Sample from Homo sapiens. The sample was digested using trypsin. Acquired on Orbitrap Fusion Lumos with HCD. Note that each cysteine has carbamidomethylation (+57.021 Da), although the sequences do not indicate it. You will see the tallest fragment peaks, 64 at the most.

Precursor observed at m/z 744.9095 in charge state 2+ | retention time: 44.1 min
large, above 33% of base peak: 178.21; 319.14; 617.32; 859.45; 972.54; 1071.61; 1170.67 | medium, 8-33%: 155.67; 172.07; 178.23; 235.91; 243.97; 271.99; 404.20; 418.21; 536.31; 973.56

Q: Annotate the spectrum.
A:
- y3 +PCK, 404.20
- y5 +GR, 617.32
- y6 +K(+114.04), 859.45
- y7 +L, 972.54
- y8 +V, 1071.61
- y8++, 536.31
- y9 +V, 1170.67
- b2 +NG, 172.07
- b3 +F, 319.14
- b4 +V, 418.21

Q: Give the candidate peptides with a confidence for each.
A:
1. NGFVVLK(+114.04)GRPCK, 0.99